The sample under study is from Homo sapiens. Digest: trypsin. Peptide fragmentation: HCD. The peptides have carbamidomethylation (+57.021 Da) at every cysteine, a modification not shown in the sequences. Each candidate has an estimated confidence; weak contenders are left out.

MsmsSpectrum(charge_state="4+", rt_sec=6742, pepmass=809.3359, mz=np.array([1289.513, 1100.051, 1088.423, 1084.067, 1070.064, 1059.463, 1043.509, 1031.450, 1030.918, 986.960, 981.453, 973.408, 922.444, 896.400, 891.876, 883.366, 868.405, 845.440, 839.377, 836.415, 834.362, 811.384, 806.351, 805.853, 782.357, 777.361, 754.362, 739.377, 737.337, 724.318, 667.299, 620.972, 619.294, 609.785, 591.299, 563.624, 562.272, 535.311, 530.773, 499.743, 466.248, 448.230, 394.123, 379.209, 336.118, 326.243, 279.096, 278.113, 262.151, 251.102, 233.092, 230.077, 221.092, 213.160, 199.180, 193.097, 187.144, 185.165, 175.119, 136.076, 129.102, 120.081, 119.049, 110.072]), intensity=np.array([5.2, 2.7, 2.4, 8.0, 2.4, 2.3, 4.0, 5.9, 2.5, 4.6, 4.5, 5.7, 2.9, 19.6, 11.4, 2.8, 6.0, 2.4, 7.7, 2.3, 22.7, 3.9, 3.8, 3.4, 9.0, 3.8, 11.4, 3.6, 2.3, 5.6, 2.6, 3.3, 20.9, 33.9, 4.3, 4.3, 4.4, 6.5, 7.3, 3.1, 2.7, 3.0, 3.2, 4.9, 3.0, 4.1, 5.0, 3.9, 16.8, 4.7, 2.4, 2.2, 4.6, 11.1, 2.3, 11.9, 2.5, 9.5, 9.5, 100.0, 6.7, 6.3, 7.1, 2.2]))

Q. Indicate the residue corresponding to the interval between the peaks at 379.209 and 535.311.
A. Difference 156.102, in line with arginine (R) (residue mass 156.101).

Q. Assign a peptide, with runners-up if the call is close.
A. RGAYGGGYGGYDDYN[Deamidated]GYNDGYGFGSDRFGR - 99%

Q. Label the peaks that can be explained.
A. 136.076 immonium Y, 609.785 y11²⁺, 834.362 y15²⁺, 619.294 b7, 896.400 b10, 193.097 internal-YG-CO, 754.362 a8, 891.876 y16²⁺, 175.119 y1, 782.357 b8, 839.377 b9, 535.311 y4, 120.081 immonium F, 868.405 a10, 973.408 y17²⁺, 724.318 y13²⁺, 1289.513 b13, 279.096 internal-YD, 379.209 y3, 251.102 internal-YD-CO, 221.092 internal-YG, 981.453 y9-NH3, 562.272 b6, 591.299 a7, 278.113 internal-YN, 811.384 a9, 806.351 y14²⁺ 13C, 777.361 y7-NH3, 805.853 y14²⁺, 394.123 internal-YDD, 499.743 y9²⁺, 448.230 b4, 336.118 internal-GYD, 883.366 y16-NH3²⁺, 667.299 y12²⁺, 1030.918 y18²⁺, 1059.463 b11, 230.077 internal-ND

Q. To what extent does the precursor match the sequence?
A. Referenced to the computed m/z of 809.3357, the error is +0.3 ppm.

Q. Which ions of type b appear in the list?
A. b4, b6, b7, b8, b9, b10, b11 and b13.

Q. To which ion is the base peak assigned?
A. The peak at m/z 136.076 is immonium Y: the immonium ion of tyrosine.